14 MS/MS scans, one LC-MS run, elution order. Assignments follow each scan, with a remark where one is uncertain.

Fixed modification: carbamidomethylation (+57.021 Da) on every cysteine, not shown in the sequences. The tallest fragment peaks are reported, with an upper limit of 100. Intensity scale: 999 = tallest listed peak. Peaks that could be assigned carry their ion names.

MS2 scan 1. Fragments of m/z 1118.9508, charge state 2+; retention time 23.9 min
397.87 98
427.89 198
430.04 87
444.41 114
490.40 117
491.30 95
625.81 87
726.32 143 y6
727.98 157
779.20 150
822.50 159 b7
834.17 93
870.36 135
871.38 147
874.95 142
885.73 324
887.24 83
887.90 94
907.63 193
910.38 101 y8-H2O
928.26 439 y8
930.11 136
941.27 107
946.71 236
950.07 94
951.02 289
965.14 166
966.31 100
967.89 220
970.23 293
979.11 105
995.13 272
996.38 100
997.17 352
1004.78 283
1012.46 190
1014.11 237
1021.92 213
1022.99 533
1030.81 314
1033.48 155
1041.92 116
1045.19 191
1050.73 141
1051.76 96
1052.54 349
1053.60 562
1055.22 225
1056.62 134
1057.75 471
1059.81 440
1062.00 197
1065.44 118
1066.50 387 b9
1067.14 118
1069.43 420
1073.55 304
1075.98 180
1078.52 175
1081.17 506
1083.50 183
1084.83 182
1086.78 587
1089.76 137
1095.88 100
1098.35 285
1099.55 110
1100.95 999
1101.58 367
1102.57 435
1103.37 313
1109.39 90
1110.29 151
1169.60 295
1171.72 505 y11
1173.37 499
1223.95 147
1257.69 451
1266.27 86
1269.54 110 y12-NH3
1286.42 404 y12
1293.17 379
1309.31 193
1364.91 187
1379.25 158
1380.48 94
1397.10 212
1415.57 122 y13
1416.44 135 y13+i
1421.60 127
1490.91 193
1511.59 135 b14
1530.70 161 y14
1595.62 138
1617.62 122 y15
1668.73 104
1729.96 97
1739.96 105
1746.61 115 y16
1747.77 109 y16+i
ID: ITEM[Oxidation]ESDEN[Deamidated]GSVSDYTEEGK
Confidence in the match: strong
Measured neutral mass: 2235.887 Da
Order not shown by the fragments: I1-M4, G10-V12, S13-D14, Y15-K20

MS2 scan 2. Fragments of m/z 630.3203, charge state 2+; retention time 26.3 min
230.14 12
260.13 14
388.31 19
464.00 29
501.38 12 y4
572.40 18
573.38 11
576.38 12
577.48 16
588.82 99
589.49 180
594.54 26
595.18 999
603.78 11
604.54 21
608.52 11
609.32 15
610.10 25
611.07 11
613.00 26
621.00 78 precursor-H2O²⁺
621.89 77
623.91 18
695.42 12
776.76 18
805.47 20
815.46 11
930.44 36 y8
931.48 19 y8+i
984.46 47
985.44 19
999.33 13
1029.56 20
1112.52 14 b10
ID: DNVDNEALQLK picked at isotope +1
Confidence in the match: strong
Measured neutral mass: 1258.626 Da (M+1 peak)
Order not shown by the fragments: D1-V3, D4-A7, L8-L10

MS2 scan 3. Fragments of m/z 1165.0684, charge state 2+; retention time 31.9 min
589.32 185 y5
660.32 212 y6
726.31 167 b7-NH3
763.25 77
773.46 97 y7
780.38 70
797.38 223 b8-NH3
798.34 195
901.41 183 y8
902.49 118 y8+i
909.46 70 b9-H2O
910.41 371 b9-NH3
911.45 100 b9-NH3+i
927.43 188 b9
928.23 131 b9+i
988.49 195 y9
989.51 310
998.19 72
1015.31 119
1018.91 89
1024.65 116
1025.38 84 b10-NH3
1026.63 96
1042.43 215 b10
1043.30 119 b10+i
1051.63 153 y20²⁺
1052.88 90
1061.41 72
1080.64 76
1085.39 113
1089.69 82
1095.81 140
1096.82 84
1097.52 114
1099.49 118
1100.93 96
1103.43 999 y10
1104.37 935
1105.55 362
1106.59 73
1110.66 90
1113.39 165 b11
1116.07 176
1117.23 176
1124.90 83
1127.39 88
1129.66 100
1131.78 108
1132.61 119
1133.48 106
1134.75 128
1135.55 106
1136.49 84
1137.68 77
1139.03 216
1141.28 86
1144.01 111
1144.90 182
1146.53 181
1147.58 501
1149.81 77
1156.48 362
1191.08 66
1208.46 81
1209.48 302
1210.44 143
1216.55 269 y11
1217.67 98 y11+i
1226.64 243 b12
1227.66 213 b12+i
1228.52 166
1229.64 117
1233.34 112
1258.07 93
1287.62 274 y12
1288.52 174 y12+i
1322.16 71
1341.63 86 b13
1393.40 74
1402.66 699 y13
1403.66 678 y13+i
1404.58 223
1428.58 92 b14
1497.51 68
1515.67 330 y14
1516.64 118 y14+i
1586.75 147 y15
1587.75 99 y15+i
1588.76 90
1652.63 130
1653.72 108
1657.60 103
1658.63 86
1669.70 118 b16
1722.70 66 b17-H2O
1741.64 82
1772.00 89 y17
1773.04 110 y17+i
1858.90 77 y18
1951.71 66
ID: QVNESNAAIDAIN[Deamidated]SQIADLDAR
Confidence in the match: strong
Measured neutral mass: 2328.122 Da
Order not shown by the fragments: Q1-V2, N3-E4, N6-A7, D18-R22

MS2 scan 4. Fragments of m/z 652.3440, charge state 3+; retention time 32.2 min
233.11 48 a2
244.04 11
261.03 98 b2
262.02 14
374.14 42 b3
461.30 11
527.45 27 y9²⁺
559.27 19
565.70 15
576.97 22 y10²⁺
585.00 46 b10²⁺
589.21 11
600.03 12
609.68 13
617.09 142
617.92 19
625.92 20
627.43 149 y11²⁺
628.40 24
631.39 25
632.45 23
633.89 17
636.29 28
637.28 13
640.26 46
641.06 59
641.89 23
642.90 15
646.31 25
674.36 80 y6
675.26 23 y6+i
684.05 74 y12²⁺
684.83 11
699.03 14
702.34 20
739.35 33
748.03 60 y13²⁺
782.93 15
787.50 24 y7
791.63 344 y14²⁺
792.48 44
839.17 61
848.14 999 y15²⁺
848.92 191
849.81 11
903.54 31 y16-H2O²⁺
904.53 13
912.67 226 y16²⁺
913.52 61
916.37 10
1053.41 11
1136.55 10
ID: MELSQLTVHEIN[Deamidated]GLIEK
Confidence in the match: very strong
Measured neutral mass: 1954.010 Da
Order not shown by the fragments: H9-E10, N12-K17

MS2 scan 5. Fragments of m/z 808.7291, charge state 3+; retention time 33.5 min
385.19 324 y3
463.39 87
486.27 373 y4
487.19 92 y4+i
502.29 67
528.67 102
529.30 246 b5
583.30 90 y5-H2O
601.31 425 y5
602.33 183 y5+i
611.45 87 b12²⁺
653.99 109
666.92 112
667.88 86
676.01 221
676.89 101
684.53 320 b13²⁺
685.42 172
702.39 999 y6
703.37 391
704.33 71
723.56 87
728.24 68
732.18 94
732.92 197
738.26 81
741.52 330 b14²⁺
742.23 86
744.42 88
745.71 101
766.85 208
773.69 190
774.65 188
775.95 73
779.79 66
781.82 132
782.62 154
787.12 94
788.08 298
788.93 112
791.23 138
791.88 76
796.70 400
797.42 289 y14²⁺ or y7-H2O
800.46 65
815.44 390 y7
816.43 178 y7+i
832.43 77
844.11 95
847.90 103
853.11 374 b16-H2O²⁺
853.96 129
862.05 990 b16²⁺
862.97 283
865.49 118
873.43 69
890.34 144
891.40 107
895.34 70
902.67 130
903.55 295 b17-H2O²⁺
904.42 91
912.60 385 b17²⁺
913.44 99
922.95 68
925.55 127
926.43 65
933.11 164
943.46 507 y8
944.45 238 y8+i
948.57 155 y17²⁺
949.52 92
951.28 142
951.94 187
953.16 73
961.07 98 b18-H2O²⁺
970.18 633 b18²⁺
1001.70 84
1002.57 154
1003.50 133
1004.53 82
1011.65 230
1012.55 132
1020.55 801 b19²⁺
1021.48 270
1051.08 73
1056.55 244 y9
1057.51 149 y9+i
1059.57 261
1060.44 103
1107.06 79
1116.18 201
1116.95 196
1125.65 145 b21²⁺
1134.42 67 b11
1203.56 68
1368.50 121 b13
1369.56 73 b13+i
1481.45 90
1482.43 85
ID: DGDKINGMTSN[Deamidated]SFIQITDTPLR
Confidence in the match: moderate
Other contenders: DGDKIN[Deamidated]GMTSNSFIQITDTPLR - very weak
Same sequence; the site is what is uncertain.
Measured neutral mass: 2423.165 Da

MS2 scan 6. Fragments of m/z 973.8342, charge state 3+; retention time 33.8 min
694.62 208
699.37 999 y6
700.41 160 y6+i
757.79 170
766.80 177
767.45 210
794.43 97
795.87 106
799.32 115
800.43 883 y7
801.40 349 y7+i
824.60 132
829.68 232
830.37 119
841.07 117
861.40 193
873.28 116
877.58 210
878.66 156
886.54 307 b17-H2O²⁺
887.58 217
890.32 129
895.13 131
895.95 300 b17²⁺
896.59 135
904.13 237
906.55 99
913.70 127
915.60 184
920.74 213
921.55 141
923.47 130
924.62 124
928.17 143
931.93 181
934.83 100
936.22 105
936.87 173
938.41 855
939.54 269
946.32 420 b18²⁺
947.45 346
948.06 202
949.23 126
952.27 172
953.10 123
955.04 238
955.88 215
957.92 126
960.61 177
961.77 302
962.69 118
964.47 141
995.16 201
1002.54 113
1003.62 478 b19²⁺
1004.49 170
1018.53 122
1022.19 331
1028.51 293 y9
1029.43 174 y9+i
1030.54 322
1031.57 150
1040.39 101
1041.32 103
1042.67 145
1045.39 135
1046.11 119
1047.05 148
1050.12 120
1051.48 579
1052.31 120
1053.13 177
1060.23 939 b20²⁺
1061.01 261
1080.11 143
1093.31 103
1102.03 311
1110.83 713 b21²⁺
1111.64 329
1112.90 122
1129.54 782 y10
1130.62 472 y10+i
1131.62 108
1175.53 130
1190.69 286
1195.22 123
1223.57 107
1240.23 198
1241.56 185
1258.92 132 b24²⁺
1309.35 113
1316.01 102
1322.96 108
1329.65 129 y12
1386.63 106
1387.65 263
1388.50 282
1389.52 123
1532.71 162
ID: IDVLVNNAGEQHVAESITDITPAQLDR picked at isotope +1
Confidence in the match: weak
Other contenders: IDVLVN[Deamidated]NAGEQHVAESITDITPAQLDR - very weak; IDVLVNN[Deamidated]AGEQHVAESITDITPAQLDR - very weak; IDVLVNNAGEQ[Deamidated]HVAESITDITPAQLDR - very weak
A deamidated peptide is hard to tell from a heavier isotope of the unmodified one.
Measured neutral mass: 2918.481 Da (M+1 peak)

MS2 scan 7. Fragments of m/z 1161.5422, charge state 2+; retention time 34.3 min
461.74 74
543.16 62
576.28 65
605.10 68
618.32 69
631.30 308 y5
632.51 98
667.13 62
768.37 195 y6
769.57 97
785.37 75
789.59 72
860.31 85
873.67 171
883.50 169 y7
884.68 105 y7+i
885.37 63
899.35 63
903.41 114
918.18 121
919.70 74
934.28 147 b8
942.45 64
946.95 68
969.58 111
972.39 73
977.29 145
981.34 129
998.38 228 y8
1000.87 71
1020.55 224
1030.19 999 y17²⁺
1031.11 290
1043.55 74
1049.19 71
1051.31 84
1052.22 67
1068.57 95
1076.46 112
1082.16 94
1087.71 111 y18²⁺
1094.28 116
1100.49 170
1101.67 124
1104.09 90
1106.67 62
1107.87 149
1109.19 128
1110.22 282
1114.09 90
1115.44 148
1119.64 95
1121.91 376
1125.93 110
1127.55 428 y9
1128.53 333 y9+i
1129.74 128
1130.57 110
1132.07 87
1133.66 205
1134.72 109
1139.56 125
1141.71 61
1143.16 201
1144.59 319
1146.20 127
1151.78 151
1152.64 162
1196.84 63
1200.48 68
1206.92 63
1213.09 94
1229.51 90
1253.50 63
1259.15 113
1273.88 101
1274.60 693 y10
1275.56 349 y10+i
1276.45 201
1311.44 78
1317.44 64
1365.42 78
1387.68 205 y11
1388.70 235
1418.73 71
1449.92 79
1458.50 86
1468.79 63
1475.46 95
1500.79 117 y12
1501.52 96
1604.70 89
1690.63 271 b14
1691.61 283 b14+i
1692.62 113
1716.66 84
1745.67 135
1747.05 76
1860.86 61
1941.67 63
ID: FDGENEELIFEDDHPFIVR picked at isotope +1
Confidence in the match: very strong
Measured neutral mass: 2321.070 Da (M+1 peak)
Order not shown by the fragments: G3-E7, P15-R19

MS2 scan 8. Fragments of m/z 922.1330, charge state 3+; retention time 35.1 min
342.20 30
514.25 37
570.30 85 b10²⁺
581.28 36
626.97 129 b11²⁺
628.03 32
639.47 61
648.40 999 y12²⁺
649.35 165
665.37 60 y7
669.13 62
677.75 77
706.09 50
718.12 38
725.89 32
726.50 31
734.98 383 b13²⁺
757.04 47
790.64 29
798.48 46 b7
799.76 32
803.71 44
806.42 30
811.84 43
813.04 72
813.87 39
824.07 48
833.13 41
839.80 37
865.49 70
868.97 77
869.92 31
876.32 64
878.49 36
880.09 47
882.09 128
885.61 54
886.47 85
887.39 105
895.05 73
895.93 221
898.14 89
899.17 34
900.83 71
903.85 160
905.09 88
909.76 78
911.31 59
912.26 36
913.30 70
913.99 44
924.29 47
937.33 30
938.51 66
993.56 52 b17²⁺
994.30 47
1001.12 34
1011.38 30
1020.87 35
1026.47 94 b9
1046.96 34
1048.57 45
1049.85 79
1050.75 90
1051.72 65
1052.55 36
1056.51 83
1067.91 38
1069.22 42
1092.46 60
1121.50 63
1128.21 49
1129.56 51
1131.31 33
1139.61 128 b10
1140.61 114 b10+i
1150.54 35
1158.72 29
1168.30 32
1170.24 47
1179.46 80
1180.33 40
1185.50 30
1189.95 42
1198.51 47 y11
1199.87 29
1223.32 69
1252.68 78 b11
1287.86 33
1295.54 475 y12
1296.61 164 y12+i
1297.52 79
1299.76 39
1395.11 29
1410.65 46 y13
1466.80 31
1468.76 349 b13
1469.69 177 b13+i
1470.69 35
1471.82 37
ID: KIENEAIDLIITDPPYCIGTTSN[Deamidated]GK picked at isotope +1
Confidence in the match: strong
Measured neutral mass: 2763.377 Da (M+1 peak)
Order not shown by the fragments: K1-I7, D8-L9, P15-C17, G19-K25

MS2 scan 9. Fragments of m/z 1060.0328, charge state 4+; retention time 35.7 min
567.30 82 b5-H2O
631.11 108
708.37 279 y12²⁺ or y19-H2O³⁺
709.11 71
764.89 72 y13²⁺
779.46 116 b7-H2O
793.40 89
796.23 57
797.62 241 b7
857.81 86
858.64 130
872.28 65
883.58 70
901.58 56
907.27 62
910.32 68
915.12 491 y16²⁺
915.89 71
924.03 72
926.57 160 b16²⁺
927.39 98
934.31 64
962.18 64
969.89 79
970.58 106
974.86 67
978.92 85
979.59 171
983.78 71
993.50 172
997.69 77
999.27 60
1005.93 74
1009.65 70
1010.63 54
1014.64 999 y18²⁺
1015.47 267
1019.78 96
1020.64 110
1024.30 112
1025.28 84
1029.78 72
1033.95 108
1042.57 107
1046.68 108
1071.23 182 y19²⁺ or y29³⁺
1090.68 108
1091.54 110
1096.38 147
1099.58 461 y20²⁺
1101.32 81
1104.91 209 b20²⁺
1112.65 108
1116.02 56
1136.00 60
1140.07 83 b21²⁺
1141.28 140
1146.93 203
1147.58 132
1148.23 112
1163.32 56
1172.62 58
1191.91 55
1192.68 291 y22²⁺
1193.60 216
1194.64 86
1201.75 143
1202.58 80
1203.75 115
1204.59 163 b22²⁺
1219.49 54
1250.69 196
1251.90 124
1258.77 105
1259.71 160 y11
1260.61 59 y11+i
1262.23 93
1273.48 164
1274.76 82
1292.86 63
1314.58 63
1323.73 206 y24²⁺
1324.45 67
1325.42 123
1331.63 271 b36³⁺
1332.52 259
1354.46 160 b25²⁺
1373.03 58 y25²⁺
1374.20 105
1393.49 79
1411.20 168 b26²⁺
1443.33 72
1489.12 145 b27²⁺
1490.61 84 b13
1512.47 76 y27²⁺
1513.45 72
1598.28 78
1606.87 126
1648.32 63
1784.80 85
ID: EKDIVLVQVSTDYVFDGEGIAQN[Deamidated]GQLRPYVETDPVDPK picked at isotope +2
Confidence in the match: moderate
Other contenders: EKDIVLVQVSTDYVFDGEGIAQNGQ[Deamidated]LRPYVETDPVDPK picked at isotope +2 - very weak
Measured neutral mass: 4236.102 Da (M+2 peak)

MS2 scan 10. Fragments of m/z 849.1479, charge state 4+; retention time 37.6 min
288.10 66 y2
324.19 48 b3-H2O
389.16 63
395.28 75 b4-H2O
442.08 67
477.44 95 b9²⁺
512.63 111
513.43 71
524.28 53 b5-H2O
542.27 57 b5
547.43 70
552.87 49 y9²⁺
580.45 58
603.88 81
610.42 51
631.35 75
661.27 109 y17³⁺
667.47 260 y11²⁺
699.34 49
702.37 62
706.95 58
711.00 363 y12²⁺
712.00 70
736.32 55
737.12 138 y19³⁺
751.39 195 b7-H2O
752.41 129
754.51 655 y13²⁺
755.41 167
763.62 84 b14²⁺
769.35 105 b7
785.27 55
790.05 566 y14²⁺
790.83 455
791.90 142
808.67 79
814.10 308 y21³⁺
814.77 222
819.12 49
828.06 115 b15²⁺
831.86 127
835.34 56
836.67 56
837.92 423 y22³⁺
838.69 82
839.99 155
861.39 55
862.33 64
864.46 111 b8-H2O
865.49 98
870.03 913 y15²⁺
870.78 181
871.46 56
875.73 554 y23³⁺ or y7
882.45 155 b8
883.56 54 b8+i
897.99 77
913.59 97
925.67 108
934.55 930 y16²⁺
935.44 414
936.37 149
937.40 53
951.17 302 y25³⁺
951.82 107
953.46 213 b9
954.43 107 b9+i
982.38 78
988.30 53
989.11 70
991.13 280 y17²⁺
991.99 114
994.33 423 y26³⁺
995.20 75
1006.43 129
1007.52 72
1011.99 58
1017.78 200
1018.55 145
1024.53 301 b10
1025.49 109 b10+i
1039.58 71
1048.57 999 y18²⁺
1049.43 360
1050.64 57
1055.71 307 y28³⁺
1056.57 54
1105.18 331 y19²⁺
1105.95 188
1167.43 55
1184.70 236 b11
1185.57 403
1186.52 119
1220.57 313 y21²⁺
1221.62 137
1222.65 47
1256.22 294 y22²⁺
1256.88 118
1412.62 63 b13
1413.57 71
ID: EVLAENLLAACLDLECASSNDQTFTHSDLR picked at isotope +1
Confidence in the match: strong
Measured neutral mass: 3392.562 Da (M+1 peak)
Order not shown by the fragments: E1-V2, L3-A4, N6-L7, N20-D21, Q22-D28, L29-R30

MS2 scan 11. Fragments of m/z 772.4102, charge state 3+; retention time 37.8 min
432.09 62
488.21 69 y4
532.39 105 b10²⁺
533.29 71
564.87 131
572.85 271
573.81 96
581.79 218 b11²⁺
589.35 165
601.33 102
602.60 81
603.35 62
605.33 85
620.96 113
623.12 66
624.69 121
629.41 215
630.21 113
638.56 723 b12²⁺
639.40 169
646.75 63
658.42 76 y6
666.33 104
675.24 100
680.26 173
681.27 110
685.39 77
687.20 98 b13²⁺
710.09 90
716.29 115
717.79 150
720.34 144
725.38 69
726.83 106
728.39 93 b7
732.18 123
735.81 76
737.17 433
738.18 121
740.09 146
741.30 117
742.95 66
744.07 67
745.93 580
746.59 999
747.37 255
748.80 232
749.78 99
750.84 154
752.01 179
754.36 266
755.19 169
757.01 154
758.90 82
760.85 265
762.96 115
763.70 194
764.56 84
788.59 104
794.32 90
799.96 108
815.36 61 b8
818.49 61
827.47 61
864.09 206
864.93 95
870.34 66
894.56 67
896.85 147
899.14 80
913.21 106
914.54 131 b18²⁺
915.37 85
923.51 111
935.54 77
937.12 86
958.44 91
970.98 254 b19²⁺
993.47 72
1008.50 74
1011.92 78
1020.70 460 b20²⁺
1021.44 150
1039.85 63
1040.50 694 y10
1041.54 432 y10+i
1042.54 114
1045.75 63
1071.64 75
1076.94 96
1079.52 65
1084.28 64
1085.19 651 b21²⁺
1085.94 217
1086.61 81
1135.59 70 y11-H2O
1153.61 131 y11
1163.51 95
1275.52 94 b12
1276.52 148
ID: DIKGENASFTVIPN[Deamidated]GIAVIVEQ
Confidence in the match: strong
Measured neutral mass: 2314.209 Da
Order not shown by the fragments: D1-A7, F9-T10, N14-I16, A17-V18

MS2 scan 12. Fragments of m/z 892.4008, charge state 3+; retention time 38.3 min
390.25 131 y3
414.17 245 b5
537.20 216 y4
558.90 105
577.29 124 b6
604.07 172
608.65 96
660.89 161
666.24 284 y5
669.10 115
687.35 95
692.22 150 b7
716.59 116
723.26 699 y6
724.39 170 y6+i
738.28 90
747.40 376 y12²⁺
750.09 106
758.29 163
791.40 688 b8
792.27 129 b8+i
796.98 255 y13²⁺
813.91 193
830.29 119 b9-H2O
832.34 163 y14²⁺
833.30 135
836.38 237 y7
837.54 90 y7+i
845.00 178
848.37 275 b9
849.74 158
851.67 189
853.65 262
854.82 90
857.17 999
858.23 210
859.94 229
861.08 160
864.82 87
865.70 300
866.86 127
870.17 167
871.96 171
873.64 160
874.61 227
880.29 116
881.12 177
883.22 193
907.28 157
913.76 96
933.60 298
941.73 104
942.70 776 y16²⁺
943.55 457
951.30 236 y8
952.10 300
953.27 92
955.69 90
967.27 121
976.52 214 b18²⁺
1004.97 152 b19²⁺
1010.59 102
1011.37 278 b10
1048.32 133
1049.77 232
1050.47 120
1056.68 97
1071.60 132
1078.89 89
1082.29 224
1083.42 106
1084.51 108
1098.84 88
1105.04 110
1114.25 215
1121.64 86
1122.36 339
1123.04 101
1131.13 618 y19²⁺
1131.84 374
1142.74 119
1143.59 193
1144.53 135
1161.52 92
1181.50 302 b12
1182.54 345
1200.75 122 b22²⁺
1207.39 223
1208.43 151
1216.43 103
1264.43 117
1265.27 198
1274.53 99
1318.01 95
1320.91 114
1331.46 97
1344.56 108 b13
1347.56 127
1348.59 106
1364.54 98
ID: GADGIYDVGYAVYDTYDLGEFDQK picked at isotope +1
Confidence in the match: very strong
Measured neutral mass: 2674.181 Da (M+1 peak)
Order not shown by the fragments: G1-I5, D14-Y16, Q23-K24

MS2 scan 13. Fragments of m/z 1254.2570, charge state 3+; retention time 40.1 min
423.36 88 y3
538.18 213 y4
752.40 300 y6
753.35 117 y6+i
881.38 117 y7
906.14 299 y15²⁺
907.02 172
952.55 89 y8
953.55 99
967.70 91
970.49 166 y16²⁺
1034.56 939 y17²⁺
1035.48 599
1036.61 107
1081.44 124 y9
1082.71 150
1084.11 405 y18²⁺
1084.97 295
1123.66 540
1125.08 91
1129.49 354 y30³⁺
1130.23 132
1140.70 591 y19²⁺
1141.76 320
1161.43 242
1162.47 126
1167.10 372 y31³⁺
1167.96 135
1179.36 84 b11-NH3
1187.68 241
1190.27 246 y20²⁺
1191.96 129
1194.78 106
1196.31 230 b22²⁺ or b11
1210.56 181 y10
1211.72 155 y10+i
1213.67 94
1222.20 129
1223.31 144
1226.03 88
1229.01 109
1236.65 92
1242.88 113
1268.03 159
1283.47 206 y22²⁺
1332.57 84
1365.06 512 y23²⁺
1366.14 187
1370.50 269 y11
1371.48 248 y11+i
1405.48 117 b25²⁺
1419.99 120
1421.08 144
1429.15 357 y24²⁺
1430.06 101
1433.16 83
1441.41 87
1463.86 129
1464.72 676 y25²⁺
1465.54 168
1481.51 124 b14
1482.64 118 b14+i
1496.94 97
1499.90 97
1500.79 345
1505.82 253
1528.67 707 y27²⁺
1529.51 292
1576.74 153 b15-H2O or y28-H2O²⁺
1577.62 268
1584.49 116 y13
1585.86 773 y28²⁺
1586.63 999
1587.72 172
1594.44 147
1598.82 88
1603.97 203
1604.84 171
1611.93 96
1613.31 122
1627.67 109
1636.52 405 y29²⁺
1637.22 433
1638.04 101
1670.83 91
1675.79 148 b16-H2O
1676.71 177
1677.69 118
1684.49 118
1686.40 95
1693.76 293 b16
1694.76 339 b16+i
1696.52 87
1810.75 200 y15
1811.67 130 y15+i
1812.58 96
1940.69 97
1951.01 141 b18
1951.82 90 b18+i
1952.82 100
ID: DFLNTNGAAQ[Deamidated]YADVLVKEPETLCEEAETIDFTR
Confidence in the match: moderate
Other contenders: DFLNTN[Deamidated]GAAQYADVLVKEPETLCEEAETIDFTR - very weak
Same sequence; the site is what is uncertain.
Measured neutral mass: 3759.749 Da

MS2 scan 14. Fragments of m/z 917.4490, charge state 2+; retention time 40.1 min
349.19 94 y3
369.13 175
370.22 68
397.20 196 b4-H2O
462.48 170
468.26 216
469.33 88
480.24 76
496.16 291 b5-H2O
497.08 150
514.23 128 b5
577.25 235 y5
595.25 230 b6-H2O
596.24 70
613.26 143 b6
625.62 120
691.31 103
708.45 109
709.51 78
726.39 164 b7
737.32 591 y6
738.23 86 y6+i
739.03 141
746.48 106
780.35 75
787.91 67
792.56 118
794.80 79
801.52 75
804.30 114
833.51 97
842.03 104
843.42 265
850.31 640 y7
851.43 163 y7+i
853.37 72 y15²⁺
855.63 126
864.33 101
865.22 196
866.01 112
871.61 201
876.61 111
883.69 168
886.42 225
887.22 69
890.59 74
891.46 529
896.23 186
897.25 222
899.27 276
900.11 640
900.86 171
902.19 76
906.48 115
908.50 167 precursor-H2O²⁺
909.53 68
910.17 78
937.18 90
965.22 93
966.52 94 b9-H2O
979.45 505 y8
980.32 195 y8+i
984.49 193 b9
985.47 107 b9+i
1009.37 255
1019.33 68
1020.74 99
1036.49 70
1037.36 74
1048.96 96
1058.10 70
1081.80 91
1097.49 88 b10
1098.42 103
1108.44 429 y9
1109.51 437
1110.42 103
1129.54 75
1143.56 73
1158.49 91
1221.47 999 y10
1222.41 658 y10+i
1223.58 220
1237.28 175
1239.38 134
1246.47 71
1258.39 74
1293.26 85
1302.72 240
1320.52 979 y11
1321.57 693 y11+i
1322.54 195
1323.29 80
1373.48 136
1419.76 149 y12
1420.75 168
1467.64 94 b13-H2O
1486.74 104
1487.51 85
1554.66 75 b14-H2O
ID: EN[Deamidated]GLVVLEEICDISSR
Confidence in the match: strong
Measured neutral mass: 1832.883 Da
Order not shown by the fragments: N2-L4, D12-I13, S14-R16

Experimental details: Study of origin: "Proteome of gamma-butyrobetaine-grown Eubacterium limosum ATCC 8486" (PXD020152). Sample: Eubacterium limosum. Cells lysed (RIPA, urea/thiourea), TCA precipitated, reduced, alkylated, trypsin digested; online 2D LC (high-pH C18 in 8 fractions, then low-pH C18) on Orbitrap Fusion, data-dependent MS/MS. The sample: strain: ATCC 8486; genome: CP019962.1; material: cells; treatment: gamma-butyrobetaine as growth substrate; dose: 50 mM; medium: defined anaerobic low salt medium. The protein sample was treated with trypsin for digestion. The experiment used Orbitrap Fusion as its mass spectrometer. Fragment masses are of low resolution, good to about 0.5 m/z.